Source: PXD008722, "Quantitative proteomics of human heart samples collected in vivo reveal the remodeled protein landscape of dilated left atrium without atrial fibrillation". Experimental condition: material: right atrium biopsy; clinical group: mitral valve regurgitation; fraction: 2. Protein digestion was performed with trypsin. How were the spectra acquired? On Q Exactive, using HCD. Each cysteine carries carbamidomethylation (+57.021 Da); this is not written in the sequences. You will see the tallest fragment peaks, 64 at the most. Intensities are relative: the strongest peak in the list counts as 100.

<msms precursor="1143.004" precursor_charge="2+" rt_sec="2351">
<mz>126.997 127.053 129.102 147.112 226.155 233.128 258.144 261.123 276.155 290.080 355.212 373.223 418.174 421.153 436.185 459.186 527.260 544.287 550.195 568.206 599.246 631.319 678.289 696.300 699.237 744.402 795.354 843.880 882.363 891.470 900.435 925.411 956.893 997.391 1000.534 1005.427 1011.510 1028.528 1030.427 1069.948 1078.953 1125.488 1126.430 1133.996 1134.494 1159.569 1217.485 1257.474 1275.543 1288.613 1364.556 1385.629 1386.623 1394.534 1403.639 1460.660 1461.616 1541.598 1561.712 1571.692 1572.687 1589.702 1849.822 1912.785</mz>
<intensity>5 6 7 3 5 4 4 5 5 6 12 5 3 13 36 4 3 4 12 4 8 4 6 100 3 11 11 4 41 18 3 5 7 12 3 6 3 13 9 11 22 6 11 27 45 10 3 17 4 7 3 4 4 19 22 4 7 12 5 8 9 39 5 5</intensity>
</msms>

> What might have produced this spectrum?
KPFGNSLFHMEDGEPYCEK
Confidence in the match: high

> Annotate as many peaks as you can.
[(147.112, "y1"), (276.155, "y2"), (436.185, "y3"), (599.246, "y4"), (696.300, "y5"), (882.363, "y7"), (997.391, "y8"), (1126.430, "y9"), (1257.474, "y10"), (1394.534, "y11"), (1541.598, "y12"), (1912.785, "y16"), (956.893, "y16++"), (1030.427, "y17++"), (1078.953, "y18++"), (226.155, "b2"), (373.223, "b3"), (544.287, "b5"), (631.319, "b6"), (744.402, "b7"), (891.470, "b8"), (1028.528, "b9"), (1159.569, "b10"), (1288.613, "b11"), (1403.639, "b12"), (1460.660, "b13"), (1589.702, "b14"), (795.354, "b14++"), (843.880, "b15++"), (1849.822, "b16"), (925.411, "b16++"), (1005.427, "b17++"), (1069.948, "b18++"), (129.102, "y1-H2O"), (258.144, "y2-H2O"), (418.174, "y3-H2O"), (678.289, "y5-H2O"), (355.212, "b3-H2O"), (527.260, "b5-NH3"), (1011.510, "b9-NH3"), (1385.629, "b12-H2O"), (1386.623, "b12-NH3"), (1571.692, "b14-H2O"), (1572.687, "b14-NH3"), (1000.534, "a9"), (1561.712, "a14"), (1133.996, "parent-H2O++"), (1134.494, "parent-NH3++"), (233.128, "internal-PY-CO"), (261.123, "internal-PY"), (290.080, "internal-CE"), (421.153, "internal-PYC"), (550.195, "internal-EPYC")]